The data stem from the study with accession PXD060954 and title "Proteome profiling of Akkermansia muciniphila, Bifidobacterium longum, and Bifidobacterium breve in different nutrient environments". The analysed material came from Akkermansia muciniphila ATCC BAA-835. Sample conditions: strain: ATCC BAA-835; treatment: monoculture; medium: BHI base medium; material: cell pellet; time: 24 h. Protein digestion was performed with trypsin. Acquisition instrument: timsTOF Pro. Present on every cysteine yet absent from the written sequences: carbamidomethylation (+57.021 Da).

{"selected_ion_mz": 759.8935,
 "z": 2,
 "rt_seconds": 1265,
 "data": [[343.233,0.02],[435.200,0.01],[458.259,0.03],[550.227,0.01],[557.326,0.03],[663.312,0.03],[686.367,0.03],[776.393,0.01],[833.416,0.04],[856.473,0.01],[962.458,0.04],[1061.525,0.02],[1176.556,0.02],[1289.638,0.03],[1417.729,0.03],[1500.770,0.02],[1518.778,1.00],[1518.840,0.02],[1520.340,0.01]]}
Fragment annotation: 435.200 = y3 +EMR, 550.227 = y4 +D, 663.312 = y5 +L, 776.393 = y6 +I, 833.416 = y7 +G, 962.458 = y8 +E, 1061.525 = y9 +V, 1176.556 = y10 +D, 1289.638 = y11 +L, 1417.729 = y12 +K, 343.233 = b3 +TKL, 458.259 = b4 +D, 557.326 = b5 +V, 686.367 = b6 +E, 856.473 = b8 +GI, 1518.778 = p
Proposed sequence: TKLDVEGILDEMR
Estimated confidence: confident
Modifications: none; Molecular formula: C64H111N17O23S; Error: -2.3 ppm; Intensity explained: 96%; Backbone bonds with an ion: 10 of 12; Neutral mass: 1517.772 Da; Order not shown by the fragments: E11-R13